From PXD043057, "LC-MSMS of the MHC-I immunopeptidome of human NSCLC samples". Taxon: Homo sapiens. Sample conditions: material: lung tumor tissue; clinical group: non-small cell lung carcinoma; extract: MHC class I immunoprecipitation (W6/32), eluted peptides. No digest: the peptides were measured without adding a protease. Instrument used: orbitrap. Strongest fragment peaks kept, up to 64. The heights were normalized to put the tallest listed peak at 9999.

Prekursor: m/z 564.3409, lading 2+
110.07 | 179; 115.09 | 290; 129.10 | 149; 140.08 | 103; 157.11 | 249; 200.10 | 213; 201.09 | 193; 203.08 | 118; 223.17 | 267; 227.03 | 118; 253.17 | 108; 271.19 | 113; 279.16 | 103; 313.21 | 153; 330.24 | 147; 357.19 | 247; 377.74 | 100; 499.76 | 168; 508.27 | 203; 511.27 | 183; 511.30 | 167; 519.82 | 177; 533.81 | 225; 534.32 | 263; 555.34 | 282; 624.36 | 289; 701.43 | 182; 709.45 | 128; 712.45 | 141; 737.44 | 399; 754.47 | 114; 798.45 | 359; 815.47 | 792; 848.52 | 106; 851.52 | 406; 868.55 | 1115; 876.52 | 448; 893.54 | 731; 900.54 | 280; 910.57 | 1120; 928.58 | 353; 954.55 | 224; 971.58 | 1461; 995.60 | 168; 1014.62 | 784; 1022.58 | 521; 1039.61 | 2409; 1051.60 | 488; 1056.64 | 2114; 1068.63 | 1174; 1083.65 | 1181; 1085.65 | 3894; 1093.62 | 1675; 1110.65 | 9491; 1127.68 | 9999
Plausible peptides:
#1 RRNTILRQA: 99%
Explained intensity: 37% | Protein's organism: Homo sapiens | Observed mass: 1126.667 Da
Assignments:
200.10: y(2)-H2O
201.09: y(2)-NH3
313.21: b(2)
357.19: y(3)-NH3
377.74: b(6)++
511.27: b(4)-NH3
511.30: b(8)-NH3++
519.82: b(8)++
555.34: parent-H2O++
624.36: b(5)-NH3
701.43: y(6)
737.44: b(6)-NH3
754.47: b(6)
798.45: y(7)-NH3
815.47: y(7)
893.54: b(7)-NH3
910.57: b(7)
954.55: y(8)-NH3
971.58: y(8)
1127.68: parent